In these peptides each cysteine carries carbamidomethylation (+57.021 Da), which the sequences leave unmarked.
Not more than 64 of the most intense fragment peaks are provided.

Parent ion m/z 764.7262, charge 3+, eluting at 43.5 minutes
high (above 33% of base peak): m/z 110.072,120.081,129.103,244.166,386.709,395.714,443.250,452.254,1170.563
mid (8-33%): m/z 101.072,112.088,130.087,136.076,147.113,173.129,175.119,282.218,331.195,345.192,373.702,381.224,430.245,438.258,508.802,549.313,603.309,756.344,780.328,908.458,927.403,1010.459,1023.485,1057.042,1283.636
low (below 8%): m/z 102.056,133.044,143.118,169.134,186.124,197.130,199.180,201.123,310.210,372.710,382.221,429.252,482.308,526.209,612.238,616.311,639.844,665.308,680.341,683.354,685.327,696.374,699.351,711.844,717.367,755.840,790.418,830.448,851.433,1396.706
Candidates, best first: {"(+42.01)-M(+15.99)LINQHTLIFDGSTNPAHPK": 0.90}
Chemical formula: C101H158N28O31S; Calculated mass: 2291.1369 Da; Precursor mass error: +8.7 ppm; Bonds covered: 11 of 19; Organism: Homo sapiens; Measured neutral mass: 2291.157 Da
Peaks accounted for: imm. Q = 101.072 | imm. H = 110.072 | imm. F = 120.081 | y1-H2O = 129.103 | y1-NH3 = 130.087 | y1 = 147.113 | y2 = 244.166 | y7-H2O++ = 373.702 | y3 = 381.224 | y4 = 452.254 | y5 = 549.313 | y8 = 851.433 | y9 = 908.458 | y10 = 1023.485 | y11 = 1170.563 | y12 = 1283.636 | y13 = 1396.706

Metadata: The sample material stems from Homo sapiens. The sample: material: liver tissue; method: LC-MS/MS, Q Exactive HF. The sample was digested using trypsin. Fragmented using HCD.